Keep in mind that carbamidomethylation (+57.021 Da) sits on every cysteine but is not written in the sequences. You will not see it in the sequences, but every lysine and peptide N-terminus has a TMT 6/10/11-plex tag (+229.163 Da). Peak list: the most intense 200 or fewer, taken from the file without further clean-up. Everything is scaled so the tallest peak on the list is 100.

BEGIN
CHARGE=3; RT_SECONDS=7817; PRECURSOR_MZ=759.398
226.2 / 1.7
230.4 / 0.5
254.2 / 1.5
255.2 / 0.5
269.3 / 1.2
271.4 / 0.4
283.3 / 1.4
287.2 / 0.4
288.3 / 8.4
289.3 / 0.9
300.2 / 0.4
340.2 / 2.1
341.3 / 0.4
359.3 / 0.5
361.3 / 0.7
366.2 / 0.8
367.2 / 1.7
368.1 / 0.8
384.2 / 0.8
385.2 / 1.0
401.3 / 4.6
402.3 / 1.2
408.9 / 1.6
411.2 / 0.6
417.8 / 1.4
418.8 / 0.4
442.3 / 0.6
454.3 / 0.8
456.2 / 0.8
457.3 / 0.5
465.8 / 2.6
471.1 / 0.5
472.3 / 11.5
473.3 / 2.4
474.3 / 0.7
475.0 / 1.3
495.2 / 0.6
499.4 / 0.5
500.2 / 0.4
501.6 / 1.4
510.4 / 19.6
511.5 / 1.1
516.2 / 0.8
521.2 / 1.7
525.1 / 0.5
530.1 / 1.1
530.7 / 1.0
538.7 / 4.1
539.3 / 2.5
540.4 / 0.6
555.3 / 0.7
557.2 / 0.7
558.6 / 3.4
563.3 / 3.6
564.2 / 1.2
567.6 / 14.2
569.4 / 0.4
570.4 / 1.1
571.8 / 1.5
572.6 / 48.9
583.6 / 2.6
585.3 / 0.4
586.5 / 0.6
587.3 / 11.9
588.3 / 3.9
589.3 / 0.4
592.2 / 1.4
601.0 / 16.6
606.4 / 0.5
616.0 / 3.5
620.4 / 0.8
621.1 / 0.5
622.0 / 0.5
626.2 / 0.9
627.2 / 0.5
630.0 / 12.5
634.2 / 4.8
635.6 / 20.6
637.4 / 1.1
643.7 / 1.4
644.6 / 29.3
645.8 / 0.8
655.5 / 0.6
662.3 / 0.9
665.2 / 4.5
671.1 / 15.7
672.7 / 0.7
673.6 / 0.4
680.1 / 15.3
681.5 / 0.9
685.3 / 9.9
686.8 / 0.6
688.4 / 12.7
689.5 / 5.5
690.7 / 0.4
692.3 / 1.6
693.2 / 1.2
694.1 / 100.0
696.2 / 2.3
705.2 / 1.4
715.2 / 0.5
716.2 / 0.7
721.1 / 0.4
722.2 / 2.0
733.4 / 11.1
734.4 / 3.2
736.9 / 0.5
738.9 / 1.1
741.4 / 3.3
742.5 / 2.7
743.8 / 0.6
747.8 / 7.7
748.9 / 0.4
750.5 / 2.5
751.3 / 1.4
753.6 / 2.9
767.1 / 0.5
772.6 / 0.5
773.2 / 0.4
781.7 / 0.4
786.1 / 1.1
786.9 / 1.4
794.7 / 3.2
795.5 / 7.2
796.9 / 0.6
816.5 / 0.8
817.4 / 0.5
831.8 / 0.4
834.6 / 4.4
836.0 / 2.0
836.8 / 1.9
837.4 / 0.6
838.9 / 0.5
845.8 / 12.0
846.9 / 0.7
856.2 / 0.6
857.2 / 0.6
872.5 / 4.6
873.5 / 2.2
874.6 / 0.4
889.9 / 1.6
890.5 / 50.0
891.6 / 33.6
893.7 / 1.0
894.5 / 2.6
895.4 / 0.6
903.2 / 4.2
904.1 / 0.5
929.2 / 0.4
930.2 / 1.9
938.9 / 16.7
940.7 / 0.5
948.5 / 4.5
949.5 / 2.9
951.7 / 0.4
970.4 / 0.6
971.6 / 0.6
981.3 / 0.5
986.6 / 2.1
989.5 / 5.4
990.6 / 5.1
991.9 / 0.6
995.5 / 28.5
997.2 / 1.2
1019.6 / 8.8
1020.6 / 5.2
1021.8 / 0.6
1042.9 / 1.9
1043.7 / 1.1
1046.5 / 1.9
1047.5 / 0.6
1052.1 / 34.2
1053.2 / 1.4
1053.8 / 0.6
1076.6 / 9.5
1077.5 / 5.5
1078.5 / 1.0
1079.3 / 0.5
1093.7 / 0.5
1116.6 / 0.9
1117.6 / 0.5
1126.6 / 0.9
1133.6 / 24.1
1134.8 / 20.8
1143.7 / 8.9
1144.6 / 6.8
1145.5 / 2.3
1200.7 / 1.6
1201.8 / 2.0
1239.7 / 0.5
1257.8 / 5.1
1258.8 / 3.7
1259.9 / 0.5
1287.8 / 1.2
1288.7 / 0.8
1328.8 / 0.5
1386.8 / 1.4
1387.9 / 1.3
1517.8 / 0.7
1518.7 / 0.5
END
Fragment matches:
288.3,y2 +IR
401.3,y3 +L
472.3,y4 +A
587.3,y5 +D
688.4,y6 +T
890.5,y8 +MA
989.5,y9 +V
1143.7,y11 +PG
572.6,y11(2+)
601.0,y12(2+) +G
634.2,b3 +MCI
733.4,b4 +V
834.6,b5 +T
948.5,b6 +N
1019.6,b7 +A
510.4,b7(2+)
1076.6,b8 +G
1133.6,b9 +G
567.6,b9(2+)
616.0,b10(2+) +P
644.6,b11(2+) +G
694.1,b12(2+) +V
845.8,b15(2+) +MAT
938.9,b17(2+) +DA
741.4,y7-18
872.5,y8-18
563.3,y11-18(2+)
635.6,b11-18(2+)
750.5,b13-18(2+)
402.3,y3 M+1
473.3,y4 M+1
588.3,y5 M+1
689.5,y6 M+1
734.4,b4 M+1
891.6,y8 M+1
1020.6,b7 M+1
1077.5,b8 M+1
1144.6,y11 M+1
Best hit: MCIVTNAGGPGVMATDALIR
P(correct): 0.99
Formula: C93[13C]4H167N26[15N]O29S3; Monoisotopic mass: 2275.1690 Da; Bonds covered: 15 of 19; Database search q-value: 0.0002; Observed mass: 2275.172 Da; Order not fixed by the main ion series: M1-I3, M13-A14, I19-R20

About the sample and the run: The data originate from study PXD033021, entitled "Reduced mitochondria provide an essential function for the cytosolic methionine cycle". The sample material stems from Paratrimastix pyriformis. Experimental condition: material: cells; tmt channels: differential centrifugation subcellular fractions (LOPIT). Proteins were cut into peptides with trypsin. Mass spectrometer Orbitrap Fusion, fragmentation CID. Fragments were measured at unit resolution, so match them within 0.5 m/z.